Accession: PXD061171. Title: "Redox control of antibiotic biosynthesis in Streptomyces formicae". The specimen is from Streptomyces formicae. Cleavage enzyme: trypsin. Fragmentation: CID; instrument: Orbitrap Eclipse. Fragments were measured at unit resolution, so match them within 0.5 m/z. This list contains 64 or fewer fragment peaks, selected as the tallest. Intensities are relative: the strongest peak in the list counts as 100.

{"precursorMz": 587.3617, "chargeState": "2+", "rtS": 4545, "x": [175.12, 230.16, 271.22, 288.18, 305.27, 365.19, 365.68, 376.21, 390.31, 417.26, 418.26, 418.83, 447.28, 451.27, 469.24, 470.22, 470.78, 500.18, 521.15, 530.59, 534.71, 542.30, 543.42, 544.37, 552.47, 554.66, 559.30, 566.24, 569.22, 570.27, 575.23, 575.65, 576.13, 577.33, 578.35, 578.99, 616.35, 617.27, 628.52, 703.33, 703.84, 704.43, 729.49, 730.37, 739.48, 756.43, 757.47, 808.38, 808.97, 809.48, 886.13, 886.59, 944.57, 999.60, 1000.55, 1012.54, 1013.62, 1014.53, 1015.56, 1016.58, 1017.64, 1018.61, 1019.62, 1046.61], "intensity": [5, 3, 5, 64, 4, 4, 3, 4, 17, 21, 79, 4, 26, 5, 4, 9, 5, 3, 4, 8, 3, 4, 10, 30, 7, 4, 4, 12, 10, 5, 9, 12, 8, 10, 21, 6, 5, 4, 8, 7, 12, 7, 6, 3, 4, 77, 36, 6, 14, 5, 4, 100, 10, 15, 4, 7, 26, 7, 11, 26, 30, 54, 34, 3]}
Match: [+304.2071]-IPLEELR, high, 95%
Molecular formula: C47[13C]7H93N11[15N]2O15
Theoretical neutral mass: 1172.7090 Da
Matched intensity: 44%
Bonds covered: 5 of 6
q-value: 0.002
Protein: ABC-type Fe3+-hydroxamate transport system, periplasmic component (KY5_1417c, A0A291Q4L5)
Position in protein: 189-195
Neutral mass: 1172.709 Da
Order not shown by the fragments: P2-L3
Fragment annotation:
y1 +R	175.12
y2 +L	288.18
y3 +E	417.26
y6 +PLE	756.43
b1 +[+304.2071]-I	418.26
b3 +PL	628.52
b5 +EE	886.59
b6 +L	999.60
y2-NH3	271.22
a1	390.31
a4	729.49
prec-H2O 2+	578.35
b6 iso1	1000.55